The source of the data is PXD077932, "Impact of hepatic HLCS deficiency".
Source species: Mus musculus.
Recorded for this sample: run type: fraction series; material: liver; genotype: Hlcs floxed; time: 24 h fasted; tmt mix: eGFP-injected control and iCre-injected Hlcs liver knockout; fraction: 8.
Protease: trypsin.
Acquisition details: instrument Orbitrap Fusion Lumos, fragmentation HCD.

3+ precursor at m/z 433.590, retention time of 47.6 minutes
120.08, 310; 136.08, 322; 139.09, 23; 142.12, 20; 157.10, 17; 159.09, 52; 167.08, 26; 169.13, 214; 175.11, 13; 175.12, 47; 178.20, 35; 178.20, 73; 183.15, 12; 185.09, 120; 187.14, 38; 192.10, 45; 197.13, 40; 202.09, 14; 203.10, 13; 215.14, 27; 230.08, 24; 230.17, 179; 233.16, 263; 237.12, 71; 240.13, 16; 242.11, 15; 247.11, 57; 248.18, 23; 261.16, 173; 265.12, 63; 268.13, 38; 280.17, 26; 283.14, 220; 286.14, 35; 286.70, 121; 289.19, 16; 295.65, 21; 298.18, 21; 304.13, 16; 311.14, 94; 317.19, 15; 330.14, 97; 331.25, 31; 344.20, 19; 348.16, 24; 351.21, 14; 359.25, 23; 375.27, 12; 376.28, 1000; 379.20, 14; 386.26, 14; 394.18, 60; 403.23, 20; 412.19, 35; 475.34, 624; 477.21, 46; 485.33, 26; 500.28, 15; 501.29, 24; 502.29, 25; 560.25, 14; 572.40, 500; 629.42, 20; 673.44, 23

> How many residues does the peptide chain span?
It contains 9 residues.

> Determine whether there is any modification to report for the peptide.
Yes - a TMT 6/10/11-plex tag on K9.

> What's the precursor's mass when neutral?
M = (m/z − 1.00728) × 3 = 1297.748 Da.

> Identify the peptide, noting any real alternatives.
IFYTTTPVK[TMT6plex]
Confidence in the match: 95%

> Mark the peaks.
120.08: Imm-F, 136.08: Imm-Y, 169.13: internal PV-CO, 175.11: internal TT-CO, 185.09: internal TT-H2O, 197.13: internal PV, 203.10: internal TT, 230.17: whole tag, 233.16: a2, 237.12: internal YT-CO, 247.11: internal YT-H2O, 261.16: b2, 265.12: internal YT, 280.17: internal TPV-H2O, 283.14: internal FY-CO, 286.70: y3^2, 298.18: internal TPV, 311.14: internal FY, 359.25: y1-NH3, 376.28: y1, 394.18: internal FYT-H2O, 412.19: internal FYT, 475.34: y2, 572.40: y3, 673.44: y4

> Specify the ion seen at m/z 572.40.
That's y3 at m/z 572.40, in other words the last 3 residues (PVK), charge 1+.

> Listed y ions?
y1, y2, y3 and y4.

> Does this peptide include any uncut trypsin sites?
Zero missed sites.

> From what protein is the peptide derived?
Endoribonuclease LACTB2 (Lactb2, Q99KR3), residues 274 to 282.